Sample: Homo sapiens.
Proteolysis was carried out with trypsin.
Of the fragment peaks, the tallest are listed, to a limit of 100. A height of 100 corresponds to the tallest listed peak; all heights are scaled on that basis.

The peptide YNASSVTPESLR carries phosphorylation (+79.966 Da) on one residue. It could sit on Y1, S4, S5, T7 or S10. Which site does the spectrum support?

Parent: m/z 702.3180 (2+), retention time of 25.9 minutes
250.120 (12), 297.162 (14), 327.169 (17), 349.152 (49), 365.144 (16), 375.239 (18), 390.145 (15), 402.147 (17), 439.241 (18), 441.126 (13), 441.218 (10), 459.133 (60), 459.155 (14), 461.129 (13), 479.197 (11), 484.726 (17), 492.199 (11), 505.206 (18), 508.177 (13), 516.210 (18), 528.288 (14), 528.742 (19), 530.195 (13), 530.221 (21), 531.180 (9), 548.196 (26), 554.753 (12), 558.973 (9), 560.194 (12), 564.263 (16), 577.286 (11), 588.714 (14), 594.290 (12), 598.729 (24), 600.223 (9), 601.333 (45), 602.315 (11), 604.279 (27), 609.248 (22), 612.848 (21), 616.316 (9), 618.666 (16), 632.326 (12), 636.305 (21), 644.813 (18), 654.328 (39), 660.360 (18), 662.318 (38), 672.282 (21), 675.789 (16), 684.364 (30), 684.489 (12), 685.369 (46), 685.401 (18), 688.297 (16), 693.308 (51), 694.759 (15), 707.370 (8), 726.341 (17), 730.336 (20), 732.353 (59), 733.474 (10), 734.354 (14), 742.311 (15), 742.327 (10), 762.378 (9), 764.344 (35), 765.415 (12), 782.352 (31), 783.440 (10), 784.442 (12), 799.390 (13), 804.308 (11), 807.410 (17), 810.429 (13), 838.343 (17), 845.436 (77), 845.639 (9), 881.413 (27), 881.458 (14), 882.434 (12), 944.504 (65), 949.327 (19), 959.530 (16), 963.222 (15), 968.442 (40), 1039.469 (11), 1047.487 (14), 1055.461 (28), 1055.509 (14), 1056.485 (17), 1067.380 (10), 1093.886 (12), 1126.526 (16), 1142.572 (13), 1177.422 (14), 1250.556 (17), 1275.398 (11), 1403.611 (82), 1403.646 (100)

The modified site is T7, giving YNASSVT[+79.9663]PESLR. Putting the modification on T7 matches y7++ at 441.218, y6 at 782.352 and y7 at 881.413; putting it on S5 does not. Judged by y6 at 782.352, y7 at 881.413 and y8 at 968.442, the fit is to T7 and not to S4. T7 accounts for y3 at 375.239 and y5 at 601.333, which S10 cannot do.

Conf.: very strong, 99%
Peak identities: 250.120 [a2] | 349.152 [b3] | 375.239 [y3] | 441.218 [y7++] | 484.726 [y8++] | 505.206 [b5-H2O] | 554.753 [y10-H2O++] | 601.333 [y5] | 604.279 [b6-H2O] | 684.364 [y6-H3PO4] | 693.308 [parent-H2O++] | 764.344 [y6-H2O] | 782.352 [y6] | 783.440 [y7-H3PO4] | 881.413 [y7] | 968.442 [y8] | 1055.461 [y9] | 1126.526 [y10] | 1142.572 [y11-H3PO4]